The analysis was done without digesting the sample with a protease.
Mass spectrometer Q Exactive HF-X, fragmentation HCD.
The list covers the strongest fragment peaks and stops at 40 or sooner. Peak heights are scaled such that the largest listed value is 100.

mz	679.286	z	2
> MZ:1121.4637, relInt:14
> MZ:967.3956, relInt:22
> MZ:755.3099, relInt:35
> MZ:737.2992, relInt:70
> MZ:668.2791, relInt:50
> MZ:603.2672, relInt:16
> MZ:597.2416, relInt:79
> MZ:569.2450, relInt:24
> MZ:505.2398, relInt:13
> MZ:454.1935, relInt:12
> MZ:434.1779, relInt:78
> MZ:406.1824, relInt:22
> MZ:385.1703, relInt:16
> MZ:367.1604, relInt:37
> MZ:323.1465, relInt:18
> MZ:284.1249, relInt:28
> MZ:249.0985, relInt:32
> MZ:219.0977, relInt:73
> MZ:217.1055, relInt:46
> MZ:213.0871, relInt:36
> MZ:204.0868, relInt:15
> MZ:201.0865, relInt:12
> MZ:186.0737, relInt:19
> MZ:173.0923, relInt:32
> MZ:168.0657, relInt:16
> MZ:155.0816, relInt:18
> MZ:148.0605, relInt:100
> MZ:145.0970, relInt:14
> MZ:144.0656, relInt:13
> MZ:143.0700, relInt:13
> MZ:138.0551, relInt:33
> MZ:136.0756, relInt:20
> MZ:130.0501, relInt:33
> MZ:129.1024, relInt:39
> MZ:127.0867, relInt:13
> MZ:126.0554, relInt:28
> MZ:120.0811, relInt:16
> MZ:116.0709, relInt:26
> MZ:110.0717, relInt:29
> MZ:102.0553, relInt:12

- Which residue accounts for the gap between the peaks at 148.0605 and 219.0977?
  A difference of 71.0372 is observed; it matches alanine (A), residue mass 71.0371.

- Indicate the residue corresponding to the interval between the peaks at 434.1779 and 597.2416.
  The distance between the peaks is 163.0637, which fits the residue mass of tyrosine (Y), 163.0633.

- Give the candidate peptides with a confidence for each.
  [Gln->pyro-Glu]-QHGQYASPDATAE, 99%

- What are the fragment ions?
  E immonium 102.06; H immonium 110.07; y(1)-H2O 130.05; Y immonium 136.08; int(AT-CO) 145.10; y(1) 148.06; int(AT-H2O) 155.08; int(AT) 173.09; y(2)-H2O 201.09; int(PD) 213.09; y(2) 219.10; b(2) 249.10; int(PDA) 284.12; int(HGQ) 323.15; int(PDAT) 385.17; a(4) 406.18; b(4) 434.18; a(5) 569.25; b(5) 597.24; y(6) 603.27; b(6) 668.28; b(7)-H2O 737.30; b(7) 755.31; b(9) 967.40; b(11)-H2O 1121.46